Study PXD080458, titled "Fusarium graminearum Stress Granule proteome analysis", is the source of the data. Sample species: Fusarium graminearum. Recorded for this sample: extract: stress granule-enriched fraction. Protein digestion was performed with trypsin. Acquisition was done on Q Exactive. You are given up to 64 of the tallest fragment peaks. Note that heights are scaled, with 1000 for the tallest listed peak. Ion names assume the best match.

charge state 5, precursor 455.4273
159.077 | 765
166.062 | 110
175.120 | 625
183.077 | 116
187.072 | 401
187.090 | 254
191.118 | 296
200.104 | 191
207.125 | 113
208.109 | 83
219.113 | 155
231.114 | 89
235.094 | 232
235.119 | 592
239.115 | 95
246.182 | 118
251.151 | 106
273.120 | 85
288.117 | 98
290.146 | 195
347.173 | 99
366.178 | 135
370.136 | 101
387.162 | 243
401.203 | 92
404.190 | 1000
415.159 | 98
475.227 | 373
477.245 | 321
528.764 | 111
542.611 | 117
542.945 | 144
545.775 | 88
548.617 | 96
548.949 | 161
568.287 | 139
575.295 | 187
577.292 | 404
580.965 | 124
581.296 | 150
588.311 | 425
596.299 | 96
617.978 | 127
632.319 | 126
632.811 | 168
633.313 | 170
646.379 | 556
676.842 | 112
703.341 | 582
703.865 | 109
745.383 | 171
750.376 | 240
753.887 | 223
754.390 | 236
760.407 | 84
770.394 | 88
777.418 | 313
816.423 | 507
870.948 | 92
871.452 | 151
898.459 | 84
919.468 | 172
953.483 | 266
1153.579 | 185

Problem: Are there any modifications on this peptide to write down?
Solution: Nope.

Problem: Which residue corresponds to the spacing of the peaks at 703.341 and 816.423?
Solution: The match is leucine or isoleucine (L/I): gap 113.082, residue mass 113.084.

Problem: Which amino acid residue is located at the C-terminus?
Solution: R = arginine.

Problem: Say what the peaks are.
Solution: 175.120 is y1, 290.146 is y2, 404.190 is y3, 475.227 is y4, 588.311 is y5, 703.341 is y6, 816.423 is y7, 953.483 is y8, 477.245 is y8(2+), 545.775 is y9(2+), 596.299 is y10(2+), 753.887 is y13(2+), 548.617 is y14(3+), 870.948 is y15(2+), 580.965 is y15(3+), 187.072 is b2, 273.120 is y2-17, 159.077 is a2, 191.118 is internal FA-28, 200.104 is internal AQ, 207.125 is internal PH-28, 219.113 is internal FA, 235.119 is internal PH, 239.115 is internal HT, 251.151 is internal HL, 347.173 is internal FAQ, 366.178 is internal HLD, 548.949 is y14(3+) M+1, 581.296 is y15(3+) M+1, 754.390 is y13(2+) M+1, 871.452 is y15(2+) M+1

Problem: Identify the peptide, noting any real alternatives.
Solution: GEFAQPHTTITHHLDLANDR
Confidence: firm, 99%

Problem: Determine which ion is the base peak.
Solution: Peak m/z 404.190 -> y3: the last 3 residues (NDR), charge 1+.

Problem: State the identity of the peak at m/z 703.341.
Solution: The identity of the m/z 703.341 peak is y6: the last 6 residues (DLANDR), charge 1+.